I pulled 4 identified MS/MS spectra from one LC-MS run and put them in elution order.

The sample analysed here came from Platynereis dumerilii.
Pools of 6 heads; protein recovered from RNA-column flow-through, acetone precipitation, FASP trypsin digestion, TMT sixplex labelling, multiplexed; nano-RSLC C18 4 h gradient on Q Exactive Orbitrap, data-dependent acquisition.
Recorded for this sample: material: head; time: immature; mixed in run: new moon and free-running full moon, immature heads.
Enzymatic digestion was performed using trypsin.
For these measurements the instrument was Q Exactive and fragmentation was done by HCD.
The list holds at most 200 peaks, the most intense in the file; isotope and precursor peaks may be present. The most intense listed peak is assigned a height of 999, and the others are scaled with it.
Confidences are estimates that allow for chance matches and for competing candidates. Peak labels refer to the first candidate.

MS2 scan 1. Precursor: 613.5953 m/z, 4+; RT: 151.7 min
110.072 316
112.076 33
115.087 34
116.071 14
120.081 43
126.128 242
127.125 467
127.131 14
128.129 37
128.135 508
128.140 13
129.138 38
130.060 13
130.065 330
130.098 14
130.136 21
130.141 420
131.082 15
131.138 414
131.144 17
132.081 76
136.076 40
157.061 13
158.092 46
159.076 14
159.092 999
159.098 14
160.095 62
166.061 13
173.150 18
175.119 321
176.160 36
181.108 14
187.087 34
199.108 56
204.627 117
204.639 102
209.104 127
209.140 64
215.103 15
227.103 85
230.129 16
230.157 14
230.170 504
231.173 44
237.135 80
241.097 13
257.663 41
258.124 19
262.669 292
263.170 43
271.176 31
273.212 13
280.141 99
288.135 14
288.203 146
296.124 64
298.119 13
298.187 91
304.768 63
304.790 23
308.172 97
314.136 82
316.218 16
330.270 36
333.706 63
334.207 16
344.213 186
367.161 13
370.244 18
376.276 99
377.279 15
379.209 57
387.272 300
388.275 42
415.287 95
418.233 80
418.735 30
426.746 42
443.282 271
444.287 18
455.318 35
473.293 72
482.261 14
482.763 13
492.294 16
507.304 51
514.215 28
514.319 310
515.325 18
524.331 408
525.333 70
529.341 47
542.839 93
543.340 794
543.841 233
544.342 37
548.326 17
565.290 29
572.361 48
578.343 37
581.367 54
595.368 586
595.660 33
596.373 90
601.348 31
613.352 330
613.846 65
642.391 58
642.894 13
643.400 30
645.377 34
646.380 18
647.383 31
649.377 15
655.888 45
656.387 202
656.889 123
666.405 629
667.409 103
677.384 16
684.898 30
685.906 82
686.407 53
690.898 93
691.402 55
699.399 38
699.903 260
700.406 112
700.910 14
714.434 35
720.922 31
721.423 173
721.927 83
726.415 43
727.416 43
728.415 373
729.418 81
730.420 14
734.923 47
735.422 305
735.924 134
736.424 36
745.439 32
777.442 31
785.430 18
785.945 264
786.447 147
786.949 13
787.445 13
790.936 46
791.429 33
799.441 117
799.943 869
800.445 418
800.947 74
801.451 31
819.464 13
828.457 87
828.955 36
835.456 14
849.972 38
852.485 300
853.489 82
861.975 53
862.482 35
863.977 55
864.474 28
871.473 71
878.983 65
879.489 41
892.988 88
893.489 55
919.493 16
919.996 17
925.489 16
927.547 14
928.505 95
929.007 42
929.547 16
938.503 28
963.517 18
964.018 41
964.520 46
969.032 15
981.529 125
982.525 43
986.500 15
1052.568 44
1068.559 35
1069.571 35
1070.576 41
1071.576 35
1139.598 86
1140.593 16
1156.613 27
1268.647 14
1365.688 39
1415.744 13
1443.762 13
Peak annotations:
110.072 → imm(H)
126.128 → reporter ion
127.125 → reporter ion
127.131 → reporter ion
128.129 → reporter ion
128.135 → reporter ion
128.140 → reporter ion
129.138 → reporter ion
130.136 → reporter ion
130.141 → reporter ion
131.082 → SA-CO internal
131.138 → reporter ion
131.144 → reporter ion
158.092 → y1-NH3
159.076 → SA internal
159.092 → imm(W)
159.098 → y1-NH3 iso1
160.095 → imm(W) iso1
175.119 → y1
181.108 → AH-CO internal
199.108 → PE-CO internal
209.104 → AH internal
209.140 → HV-CO internal
215.103 → VD internal
227.103 → PE internal
230.129 → WA-CO internal
230.170 → cleaved tag
231.173 → cleaved tag iso1
237.135 → HV internal
258.124 → WA internal
262.669 → y4(2+)
263.170 → y4(2+) iso1
271.176 → y2-NH3
280.141 → AAH internal
288.203 → y2
296.124 → PES-H2O internal
298.187 → y5(2+)
308.172 → AHV internal
314.136 → PES internal
316.218 → a1
333.706 → y6(2+)
334.207 → y6(2+) iso1
344.213 → b1
370.244 → y3-NH3
379.209 → AAHV internal
387.272 → y3
388.275 → y3 iso1
415.287 → a2
418.233 → y7-NH3(2+)
418.735 → y7-NH3(2+) iso1
426.746 → y7(2+)
443.282 → b2
444.287 → b2 iso1
455.318 → K[+229.1629]P internal
473.293 → DK[+229.1629] internal
482.261 → y8-H2O(2+)
482.763 → y8-H2O(2+) iso1
507.304 → y4-NH3
514.215 → PESAE internal
514.319 → b3
515.325 → b3 iso1
524.331 → y4
525.333 → y4 iso1
543.340 → b6(2+)
543.841 → b6(2+) iso1
544.342 → b6(2+) iso2
572.361 → VDK[+229.1629] internal
578.343 → y5-NH3
595.368 → y5
596.373 → y5 iso1
643.400 → AVDK[+229.1629] internal
647.383 → b8-H2O(2+)
649.377 → y6-NH3
656.387 → b8(2+)
656.889 → b8(2+) iso1
666.405 → y6
667.409 → y6 iso1
690.898 → b9-H2O(2+)
691.402 → b9-H2O(2+) iso1
699.903 → b9(2+)
700.406 → b9(2+) iso1
700.910 → b9(2+) iso2
726.415 → b10-H2O(2+)
728.415 → b5
729.418 → b5 iso1
730.420 → b5 iso2
735.422 → b10(2+)
735.924 → b10(2+) iso1
736.424 → b10(2+) iso2
790.936 → b11-H2O(2+)
799.943 → b11(2+)
800.445 → b11(2+) iso1
800.947 → b11(2+) iso2
801.451 → b11(2+) iso3
835.456 → y7-NH3
852.485 → y7
853.489 → y7 iso1
861.975 → y13(2+)
862.482 → y13(2+) iso1
892.988 → b12(2+)
893.489 → b12(2+) iso1
919.493 → y14(2+)
919.996 → y14(2+) iso1
928.505 → b13(2+)
929.007 → b13(2+) iso1
963.517 → y8-H2O
964.018 → b14(2+)
964.520 → b14(2+) iso1
969.032 → y15(2+)
981.529 → y8
982.525 → y8 iso1
1052.568 → y9
1139.598 → y10
1140.593 → y10 iso1
1268.647 → y11
1365.688 → y12
Best candidate: [+229.1629]-NVAVDK[+229.1629]PESAEWAAHVIR at M+1 99%
Modified residues: a TMT 6/10/11-plex tag on the N-terminus and a TMT 6/10/11-plex tag on K6
Calculated mass: 2449.3483 Da
Protein: Extracellular globin (A0A7T8CMB9)

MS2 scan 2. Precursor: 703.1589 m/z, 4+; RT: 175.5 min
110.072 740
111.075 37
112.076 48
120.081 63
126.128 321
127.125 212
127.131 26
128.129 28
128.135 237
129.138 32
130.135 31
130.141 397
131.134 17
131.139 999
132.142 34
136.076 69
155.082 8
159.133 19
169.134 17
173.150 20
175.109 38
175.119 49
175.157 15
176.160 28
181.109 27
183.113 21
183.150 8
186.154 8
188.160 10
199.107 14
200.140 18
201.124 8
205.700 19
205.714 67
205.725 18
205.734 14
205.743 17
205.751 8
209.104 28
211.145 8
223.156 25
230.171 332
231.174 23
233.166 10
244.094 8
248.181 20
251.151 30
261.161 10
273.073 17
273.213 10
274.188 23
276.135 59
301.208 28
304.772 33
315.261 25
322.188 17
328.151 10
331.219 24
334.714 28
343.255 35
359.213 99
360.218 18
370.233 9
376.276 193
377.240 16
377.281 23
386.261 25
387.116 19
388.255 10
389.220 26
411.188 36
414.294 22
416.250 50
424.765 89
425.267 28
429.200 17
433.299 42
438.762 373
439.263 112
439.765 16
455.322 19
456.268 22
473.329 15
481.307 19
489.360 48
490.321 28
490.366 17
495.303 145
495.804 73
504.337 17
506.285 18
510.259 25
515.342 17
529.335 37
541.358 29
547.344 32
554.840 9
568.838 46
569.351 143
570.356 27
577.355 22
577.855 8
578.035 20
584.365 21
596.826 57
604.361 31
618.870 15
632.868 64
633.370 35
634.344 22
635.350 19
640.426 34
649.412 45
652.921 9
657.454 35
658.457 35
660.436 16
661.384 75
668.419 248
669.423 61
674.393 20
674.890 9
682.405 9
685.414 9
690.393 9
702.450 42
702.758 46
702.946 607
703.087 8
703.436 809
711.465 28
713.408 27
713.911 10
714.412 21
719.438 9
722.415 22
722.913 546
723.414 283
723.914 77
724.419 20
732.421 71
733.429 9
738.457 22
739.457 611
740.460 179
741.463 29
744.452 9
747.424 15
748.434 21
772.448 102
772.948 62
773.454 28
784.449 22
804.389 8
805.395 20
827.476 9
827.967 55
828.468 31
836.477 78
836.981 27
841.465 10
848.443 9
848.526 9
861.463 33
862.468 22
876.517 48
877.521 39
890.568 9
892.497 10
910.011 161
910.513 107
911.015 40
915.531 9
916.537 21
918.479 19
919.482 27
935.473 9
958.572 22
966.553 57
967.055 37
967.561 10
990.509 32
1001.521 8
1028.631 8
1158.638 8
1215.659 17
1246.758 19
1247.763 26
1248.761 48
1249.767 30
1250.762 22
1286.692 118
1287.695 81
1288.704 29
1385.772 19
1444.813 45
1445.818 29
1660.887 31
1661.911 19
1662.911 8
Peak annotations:
110.072 → imm(H)
111.075 → imm(H) iso1
120.081 → imm(F)
126.128 → reporter ion
127.125 → reporter ion
127.131 → reporter ion
128.129 → reporter ion
128.135 → reporter ion
129.138 → reporter ion
130.135 → reporter ion
130.141 → reporter ion
131.134 → reporter ion
131.139 → reporter ion
132.142 → reporter ion iso1
181.109 → AH-CO internal
183.150 → PI-CO internal
209.104 → AH internal
211.145 → PI internal
223.156 → HL-CO internal
230.171 → cleaved tag
231.174 → cleaved tag iso1
233.166 → LF-CO internal
251.151 → HL internal
261.161 → LF internal
276.135 → FQ internal
322.188 → AHL internal
331.219 → a1
359.213 → b1
360.218 → b1 iso1
376.276 → y1
377.281 → y1 iso1
389.220 → LFQ internal
433.299 → y2
438.762 → b6(2+)
439.263 → b6(2+) iso1
439.765 → b6(2+) iso2
455.322 → PK[+229.1629] internal
456.268 → b2
490.321 → y3
495.303 → b7(2+)
495.804 → b7(2+) iso1
541.358 → a3
547.344 → y4
568.838 → b8(2+)
569.351 → b3
570.356 → b3 iso1
584.365 → PK[+229.1629]E internal
604.361 → y5
632.868 → b9(2+)
633.370 → b9(2+) iso1
640.426 → a4
661.384 → y6
668.419 → b4
669.423 → b4 iso1
674.393 → y10(2+)
674.890 → y10(2+) iso1
682.405 → b10(2+)
690.393 → y16(3+)
711.465 → a5
713.408 → PK[+229.1629]EE internal
714.412 → PK[+229.1629]EE internal iso1
722.415 → b11-NH3(2+)
722.913 → y11(2+)
723.414 → y11(2+) iso1
723.914 → y11(2+) iso2
724.419 → y11(2+) iso3
732.421 → y7
733.429 → y7 iso1
739.457 → b5
740.460 → b5 iso1
741.463 → b5 iso2
772.448 → y12(2+)
772.948 → y12(2+) iso1
773.454 → y12(2+) iso2
827.476 → y13-H2O(2+)
827.967 → y13-NH3(2+)
828.468 → y13-NH3(2+) iso1
836.477 → y13(2+)
836.981 → y13(2+) iso1
841.465 → PK[+229.1629]EEAG internal
848.526 → a6
861.463 → y8
862.468 → y8 iso1
876.517 → b6
877.521 → b6 iso1
910.011 → y14(2+)
910.513 → y14(2+) iso1
911.015 → y14(2+) iso2
966.553 → y15(2+)
967.055 → y15(2+) iso1
967.561 → y15(2+) iso2
990.509 → y9
1444.813 → y11
1445.818 → y11 iso1
Best candidate: [+229.1629]-EPIVAHLFQVPK[+229.1629]EEAGGGGGK[+229.1629] at M+2 99%
Modified residues: a TMT 6/10/11-plex tag on the N-terminus, a TMT 6/10/11-plex tag on K12 and a TMT 6/10/11-plex tag on K21
Calculated mass: 2806.5950 Da
Protein: Myosin (A0A023PPQ5)

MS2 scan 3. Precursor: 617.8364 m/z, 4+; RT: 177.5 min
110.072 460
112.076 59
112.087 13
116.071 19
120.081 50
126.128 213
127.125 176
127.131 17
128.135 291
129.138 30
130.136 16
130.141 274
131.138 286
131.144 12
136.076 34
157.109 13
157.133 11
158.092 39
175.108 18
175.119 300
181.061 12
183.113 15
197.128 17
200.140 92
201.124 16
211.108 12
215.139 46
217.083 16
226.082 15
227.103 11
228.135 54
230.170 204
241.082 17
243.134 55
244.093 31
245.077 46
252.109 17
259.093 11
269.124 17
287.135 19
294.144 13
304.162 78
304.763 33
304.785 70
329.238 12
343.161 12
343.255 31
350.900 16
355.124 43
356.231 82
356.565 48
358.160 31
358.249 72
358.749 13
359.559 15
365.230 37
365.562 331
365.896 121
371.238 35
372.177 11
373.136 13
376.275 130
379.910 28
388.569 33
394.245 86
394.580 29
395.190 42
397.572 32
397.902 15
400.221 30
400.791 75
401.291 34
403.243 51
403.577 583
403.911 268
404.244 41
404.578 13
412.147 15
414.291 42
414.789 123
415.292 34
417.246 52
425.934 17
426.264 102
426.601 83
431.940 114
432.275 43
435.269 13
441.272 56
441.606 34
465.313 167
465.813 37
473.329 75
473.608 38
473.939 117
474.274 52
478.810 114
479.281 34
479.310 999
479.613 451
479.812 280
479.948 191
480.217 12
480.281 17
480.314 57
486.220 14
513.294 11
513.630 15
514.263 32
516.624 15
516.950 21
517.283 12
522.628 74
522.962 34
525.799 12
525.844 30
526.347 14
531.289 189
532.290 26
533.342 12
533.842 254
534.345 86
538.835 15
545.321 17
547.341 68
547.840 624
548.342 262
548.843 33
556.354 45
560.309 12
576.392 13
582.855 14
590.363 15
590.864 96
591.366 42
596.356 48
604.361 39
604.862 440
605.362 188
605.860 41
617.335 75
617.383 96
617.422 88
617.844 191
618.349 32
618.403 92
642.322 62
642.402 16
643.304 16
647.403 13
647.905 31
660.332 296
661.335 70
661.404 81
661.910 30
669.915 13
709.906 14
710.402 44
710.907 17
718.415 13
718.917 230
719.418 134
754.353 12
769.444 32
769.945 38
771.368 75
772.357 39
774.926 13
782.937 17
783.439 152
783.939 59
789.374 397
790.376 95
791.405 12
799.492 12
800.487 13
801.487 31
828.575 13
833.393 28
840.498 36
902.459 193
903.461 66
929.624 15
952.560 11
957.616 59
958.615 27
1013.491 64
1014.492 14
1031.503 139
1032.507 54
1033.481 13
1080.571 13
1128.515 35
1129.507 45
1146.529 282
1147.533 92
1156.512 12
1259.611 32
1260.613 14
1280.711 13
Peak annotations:
110.072 → imm(H)
112.087 → imm(R-NH3)
126.128 → reporter ion
127.125 → reporter ion
127.131 → reporter ion
128.135 → reporter ion
129.138 → reporter ion
130.136 → reporter ion
130.141 → reporter ion
131.138 → reporter ion
131.144 → reporter ion
157.109 → y1-H2O
158.092 → y1-NH3
175.119 → y1
200.140 → NI-CO internal
215.139 → LE-CO internal
217.083 → DE-CO internal
226.082 → EN-H2O internal
228.135 → NI internal
230.170 → cleaved tag
241.082 → EE-H2O internal
243.134 → LE internal
244.093 → EN internal
245.077 → DE internal
252.109 → HN internal
259.093 → EE internal
287.135 → y2-NH3
304.162 → y2
343.161 → NID internal
355.124 → EEN-H2O internal
358.160 → IDE internal
358.249 → b2(2+)
358.749 → b2(2+) iso1
365.562 → b5(3+)
365.896 → b5(3+) iso1
372.177 → ELE internal
373.136 → EEN internal
395.190 → y6(2+)
400.221 → y3-NH3
403.577 → b6(3+)
403.911 → b6(3+) iso1
404.244 → b6(3+) iso2
404.578 → b6(3+) iso3
414.789 → b3(2+)
415.292 → b3(2+) iso1
417.246 → y3
441.272 → b7(3+)
441.606 → b7(3+) iso1
479.310 → b4(2+)
479.613 → b8(3+)
479.812 → b4(2+) iso1
479.948 → b8(3+) iso1
480.217 → HNID internal
480.281 → b8(3+) iso2
486.220 → LEEN internal
514.263 → y4-NH3
522.628 → b9(3+)
522.962 → b9(3+) iso1
531.289 → y4
532.290 → y4 iso1
538.835 → b5-H2O(2+)
547.840 → b5(2+)
548.342 → b5(2+) iso1
548.843 → b5(2+) iso2
604.862 → b6(2+)
605.362 → b6(2+) iso1
605.860 → b6(2+) iso2
642.322 → y5-H2O
643.304 → y5-NH3
660.332 → y5
661.335 → y5 iso1
661.404 → b7(2+)
661.910 → b7(2+) iso1
709.906 → b8-H2O(2+)
710.402 → b8-NH3(2+)
710.907 → b8-NH3(2+) iso1
718.917 → b8(2+)
719.418 → b8(2+) iso1
771.368 → y6-H2O
774.926 → b9-NH3(2+)
783.439 → b9(2+)
783.939 → b9(2+) iso1
789.374 → y6
790.376 → y6 iso1
828.575 → b3
902.459 → y7
903.461 → y7 iso1
929.624 → a4
957.616 → b4
958.615 → b4 iso1
1013.491 → y8-H2O
1014.492 → y8-H2O iso1
1031.503 → y8
1032.507 → y8 iso1
1128.515 → y9-H2O
1129.507 → y9-NH3
1146.529 → y9
1147.533 → y9 iso1
1259.611 → y10
1260.613 → y10 iso1
Best candidate: [+229.1629]-QK[+229.1629]LEHNIDELEENLER at M+1 99%
Modified residues: a TMT 6/10/11-plex tag on the N-terminus and a TMT 6/10/11-plex tag on K2
Calculated mass: 2466.3120 Da
Protein: Myosin (A0A023PPQ5)

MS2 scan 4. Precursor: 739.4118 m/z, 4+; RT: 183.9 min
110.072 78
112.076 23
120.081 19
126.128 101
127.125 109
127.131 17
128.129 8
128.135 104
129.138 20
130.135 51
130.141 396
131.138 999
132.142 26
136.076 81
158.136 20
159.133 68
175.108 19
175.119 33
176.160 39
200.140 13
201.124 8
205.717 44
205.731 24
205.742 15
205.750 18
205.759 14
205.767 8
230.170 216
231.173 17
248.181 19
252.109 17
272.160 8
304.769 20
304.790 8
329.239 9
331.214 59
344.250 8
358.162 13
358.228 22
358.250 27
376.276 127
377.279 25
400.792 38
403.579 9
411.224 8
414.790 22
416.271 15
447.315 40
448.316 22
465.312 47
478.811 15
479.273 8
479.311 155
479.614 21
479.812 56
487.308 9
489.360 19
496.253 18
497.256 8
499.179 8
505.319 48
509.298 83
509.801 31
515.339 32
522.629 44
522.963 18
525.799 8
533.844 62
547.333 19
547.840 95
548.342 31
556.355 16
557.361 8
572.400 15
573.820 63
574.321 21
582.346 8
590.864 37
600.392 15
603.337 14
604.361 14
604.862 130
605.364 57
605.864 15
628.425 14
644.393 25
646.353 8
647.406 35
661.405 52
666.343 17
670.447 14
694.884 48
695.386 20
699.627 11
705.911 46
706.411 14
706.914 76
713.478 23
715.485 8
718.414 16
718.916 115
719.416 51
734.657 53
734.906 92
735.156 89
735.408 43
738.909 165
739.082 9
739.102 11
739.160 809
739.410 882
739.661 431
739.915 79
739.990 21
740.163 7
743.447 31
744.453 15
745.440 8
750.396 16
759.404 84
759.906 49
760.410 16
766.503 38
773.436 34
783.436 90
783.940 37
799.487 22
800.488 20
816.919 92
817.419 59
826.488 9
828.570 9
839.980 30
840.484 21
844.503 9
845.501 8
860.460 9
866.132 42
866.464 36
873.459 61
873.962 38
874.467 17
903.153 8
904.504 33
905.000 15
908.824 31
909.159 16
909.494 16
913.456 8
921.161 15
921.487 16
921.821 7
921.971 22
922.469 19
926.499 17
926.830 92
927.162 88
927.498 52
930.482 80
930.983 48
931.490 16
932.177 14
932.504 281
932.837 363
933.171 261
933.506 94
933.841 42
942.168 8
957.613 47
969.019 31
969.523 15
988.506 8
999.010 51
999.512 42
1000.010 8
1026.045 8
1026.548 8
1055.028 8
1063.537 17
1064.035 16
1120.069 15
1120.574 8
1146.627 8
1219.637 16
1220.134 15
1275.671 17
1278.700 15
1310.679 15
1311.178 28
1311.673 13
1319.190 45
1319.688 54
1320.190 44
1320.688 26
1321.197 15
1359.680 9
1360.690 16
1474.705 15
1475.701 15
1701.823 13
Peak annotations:
110.072 → imm(H)
126.128 → reporter ion
127.125 → reporter ion
127.131 → reporter ion
128.129 → reporter ion
128.135 → reporter ion
129.138 → reporter ion
130.135 → reporter ion
130.141 → reporter ion
131.138 → reporter ion
132.142 → reporter ion iso1
230.170 → cleaved tag
231.173 → cleaved tag iso1
252.109 → HN internal
331.214 → y3(2+)
358.162 → IDE internal
358.228 → b1
358.250 → b2(2+)
376.276 → y1
377.279 → y1 iso1
403.579 → b6(3+)
414.790 → b3(2+)
479.311 → b4(2+)
479.614 → b8(3+)
479.812 → b4(2+) iso1
487.308 → y2-H2O
505.319 → y2
509.298 → y6(2+)
509.801 → y6(2+) iso1
522.629 → b9(3+)
522.963 → b9(3+) iso1
547.840 → b5(2+)
548.342 → b5(2+) iso1
573.820 → y7(2+)
574.321 → y7(2+) iso1
600.392 → K[+229.1629]LE internal
603.337 → b11(3+)
604.862 → b6(2+)
605.364 → b6(2+) iso1
605.864 → b6(2+) iso2
644.393 → y3-NH3
646.353 → b12(3+)
661.405 → b7(2+)
666.343 → y14(3+)
694.884 → y9(2+)
695.386 → y9(2+) iso1
715.485 → b2
718.916 → b8(2+)
719.416 → b8(2+) iso1
734.657 → precursor-H2O(4+)
734.906 → precursor-NH3(4+)
735.156 → precursor-NH3(4+) iso1
735.408 → precursor-NH3(4+) iso2
739.160 → precursor(4+)
739.410 → precursor(4+) iso1
739.661 → precursor(4+) iso2
739.915 → precursor(4+) iso3
750.396 → y10-H2O(2+)
759.404 → y10(2+)
759.906 → y10(2+) iso1
760.410 → y10(2+) iso2
773.436 → y4-NH3
783.436 → b9(2+)
783.940 → b9(2+) iso1
816.919 → y11(2+)
817.419 → y11(2+) iso1
828.570 → b3
839.980 → b10(2+)
840.484 → b10(2+) iso1
866.132 → y17(3+)
866.464 → y17(3+) iso1
873.459 → y12(2+)
873.962 → y12(2+) iso1
874.467 → y12(2+) iso2
904.504 → b11(2+)
905.000 → b11(2+) iso1
921.971 → y13-NH3(2+)
922.469 → y13-NH3(2+) iso1
930.482 → y13(2+)
930.983 → y13(2+) iso1
931.490 → y13(2+) iso2
957.613 → b4
969.019 → b12(2+)
969.523 → b12(2+) iso1
999.010 → y14(2+)
999.512 → y14(2+) iso1
1000.010 → y14(2+) iso2
1026.045 → b13(2+)
1026.548 → b13(2+) iso1
1055.028 → y15-NH3(2+)
1063.537 → y15(2+)
1064.035 → y15(2+) iso1
1120.069 → y16(2+)
1120.574 → y16(2+) iso1
1146.627 → y7
1275.671 → y8
Best candidate: [+229.1629]-QK[+229.1629]LEHNIDELEENLEREK[+229.1629] at M+1 99%
Modified residues: a TMT 6/10/11-plex tag on the N-terminus, a TMT 6/10/11-plex tag on K2 and a TMT 6/10/11-plex tag on K18
Calculated mass: 2952.6125 Da
Protein: Myosin (A0A023PPQ5)